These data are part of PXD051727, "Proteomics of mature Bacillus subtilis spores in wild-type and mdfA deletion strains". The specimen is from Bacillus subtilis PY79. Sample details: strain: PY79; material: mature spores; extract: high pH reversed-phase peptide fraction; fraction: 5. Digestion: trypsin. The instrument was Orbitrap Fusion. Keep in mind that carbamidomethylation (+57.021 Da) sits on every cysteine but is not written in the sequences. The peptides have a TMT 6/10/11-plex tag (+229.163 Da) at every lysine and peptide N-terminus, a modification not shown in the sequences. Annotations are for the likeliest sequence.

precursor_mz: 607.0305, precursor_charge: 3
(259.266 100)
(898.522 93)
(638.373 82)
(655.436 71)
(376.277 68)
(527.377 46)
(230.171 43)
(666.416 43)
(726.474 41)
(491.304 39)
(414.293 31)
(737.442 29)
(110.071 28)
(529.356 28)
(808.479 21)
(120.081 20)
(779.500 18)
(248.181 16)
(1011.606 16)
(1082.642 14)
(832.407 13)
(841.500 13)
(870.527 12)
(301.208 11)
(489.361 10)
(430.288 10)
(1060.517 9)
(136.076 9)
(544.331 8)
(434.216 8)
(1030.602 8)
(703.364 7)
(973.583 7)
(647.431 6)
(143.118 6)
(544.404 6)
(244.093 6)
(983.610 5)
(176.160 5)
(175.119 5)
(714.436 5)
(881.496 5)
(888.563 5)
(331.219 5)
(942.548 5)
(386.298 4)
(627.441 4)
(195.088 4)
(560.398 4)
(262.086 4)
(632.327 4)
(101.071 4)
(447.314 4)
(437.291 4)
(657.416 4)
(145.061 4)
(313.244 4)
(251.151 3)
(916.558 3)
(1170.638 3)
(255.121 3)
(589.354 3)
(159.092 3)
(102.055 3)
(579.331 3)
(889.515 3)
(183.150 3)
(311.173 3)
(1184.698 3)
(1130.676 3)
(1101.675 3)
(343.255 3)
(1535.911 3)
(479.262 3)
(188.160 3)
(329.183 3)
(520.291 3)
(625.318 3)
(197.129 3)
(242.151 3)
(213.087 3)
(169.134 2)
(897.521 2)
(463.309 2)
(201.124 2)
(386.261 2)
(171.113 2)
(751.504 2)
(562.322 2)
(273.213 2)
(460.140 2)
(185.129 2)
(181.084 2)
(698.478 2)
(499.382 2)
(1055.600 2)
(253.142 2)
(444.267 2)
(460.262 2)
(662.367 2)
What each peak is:
376.277,y(1) +K
491.304,y(2) +D
638.373,y(3) +F
737.442,y(4) +V
808.479,y(5) +A
301.208,b(1) +A
414.293,b(2) +I
527.377,b(3) +L
655.436,b(4) +Q
726.474,b(5) +A
841.500,b(6) +D
898.522,b(7) +G
1011.606,b(8) +L
1082.642,b(9) +A
881.496,b(7)-NH3
273.213,a(1)
386.298,a(2)
499.382,a(3)
627.441,a(4)
698.478,a(5)
870.527,a(7)
983.610,a(8)
143.118,GL-CO internal
171.113,GL internal
185.129,LA internal
242.151,LQ internal
244.093,ADG internal
101.071,imm. Q
120.081,imm. F
230.171,tag ion
First choice: AILQADGLAVFDK - almost certain, 99%
Mods: only the fixed ones
Calculated monoisotopic mass: 1818.0657 Da
Bond coverage: 12 of 12
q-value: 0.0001
Neutral mass: 1818.070 Da
Order taken from the database: none